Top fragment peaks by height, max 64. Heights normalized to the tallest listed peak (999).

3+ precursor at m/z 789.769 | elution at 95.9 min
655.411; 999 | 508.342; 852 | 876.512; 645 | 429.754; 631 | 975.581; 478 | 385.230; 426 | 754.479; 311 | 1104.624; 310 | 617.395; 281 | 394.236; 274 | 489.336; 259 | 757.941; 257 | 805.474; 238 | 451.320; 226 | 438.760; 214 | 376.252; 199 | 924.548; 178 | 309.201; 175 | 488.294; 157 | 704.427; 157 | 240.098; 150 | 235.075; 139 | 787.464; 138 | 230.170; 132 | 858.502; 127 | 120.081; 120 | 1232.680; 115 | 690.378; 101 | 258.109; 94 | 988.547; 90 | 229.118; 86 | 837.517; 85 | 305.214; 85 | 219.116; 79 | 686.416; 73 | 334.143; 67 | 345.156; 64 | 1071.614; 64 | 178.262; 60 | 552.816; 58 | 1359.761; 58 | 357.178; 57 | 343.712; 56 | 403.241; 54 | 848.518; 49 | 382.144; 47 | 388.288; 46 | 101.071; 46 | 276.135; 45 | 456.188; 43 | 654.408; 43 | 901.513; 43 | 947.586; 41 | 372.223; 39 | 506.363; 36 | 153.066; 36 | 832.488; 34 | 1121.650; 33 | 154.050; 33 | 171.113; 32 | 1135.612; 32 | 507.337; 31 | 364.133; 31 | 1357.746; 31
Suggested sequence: (+304.21)-ALQSTAVEQFSM(+15.99)VFGK(+304.21)
Est. probability: 99%
PTMs: a TMTpro tag on the N-terminus, oxidation on M12 and a TMTpro tag on K16
Intensity explained: 69%
Protein match: Atypical kinase COQ8A, mitochondrial (Coq8a, Q60936)
Position in protein: 42-57
Species: Mus musculus
Observed mass: 2366.285 Da
Assignments:
655.411; 999 <y3> | 508.342; 852 <y2> | 876.512; 645 <b6> | 429.754; 631 <n/a> | 975.581; 478 <b7> | 385.230; 426 <n/a> | 754.479; 311 <y4> | 1104.624; 310 <b8> | 617.395; 281 <b3> | 394.236; 274 <n/a> | 489.336; 259 <b2> | 757.941; 257 <n/a> | 805.474; 238 <b5> | 451.320; 226 <y1> | 438.760; 214 <n/a> | 376.252; 199 <b1> | 924.548; 178 <y6-CH4SO> | 309.201; 175 <n/a> | 488.294; 157 <n/a> | 704.427; 157 <b4> | 240.098; 150 <int EQ-H2O> | 235.075; 139 <int SM(+15.99)> | 787.464; 138 <b5-H2O> | 230.170; 132 <n/a> | 858.502; 127 <b6-H2O> | 120.081; 120 <imm F> | 1232.680; 115 <b9> | 690.378; 101 <n/a> | 258.109; 94 <int EQ> | 988.547; 90 <y6> | 229.118; 86 <int VE> | 837.517; 85 <y5-CH4SO> | 305.214; 85 <cleaved tag> | 219.116; 79 <n/a> | 686.416; 73 <b4-H2O> | 334.143; 67 <int SM(+15.99)V> | 345.156; 64 <n/a> | 1071.614; 64 <y7-CH4SO> | 178.262; 60 <n/a> | 552.816; 58 <n/a> | 1359.761; 58 <n/a> | 357.178; 57 <int VEQ> | 343.712; 56 <n/a> | 403.241; 54 <n/a> | 848.518; 49 <a6> | 382.144; 47 <int FSM(+15.99)> | 388.288; 46 <n/a> | 101.071; 46 <imm Q> | 276.135; 45 <int QF> | 456.188; 43 <n/a> | 654.408; 43 <n/a> | 901.513; 43 <y5> | 947.586; 41 <a7> | 372.223; 39 <n/a> | 506.363; 36 <n/a> | 153.066; 36 <n/a> | 832.488; 34 <n/a> | 1121.650; 33 <n/a> | 154.050; 33 <n/a> | 171.113; 32 <int AV> | 1135.612; 32 <y7> | 507.337; 31 <n/a> | 364.133; 31 <int FSM(+15.99)-H2O> | 1357.746; 31 <n/a>

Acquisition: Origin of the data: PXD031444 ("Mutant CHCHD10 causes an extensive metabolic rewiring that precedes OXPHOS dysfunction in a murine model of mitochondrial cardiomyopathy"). This sample is of Mus musculus origin. Sample details: material: heart. Proteolytic enzyme: trypsin. For these measurements the instrument was Orbitrap Fusion Lumos and fragmentation was done by HCD.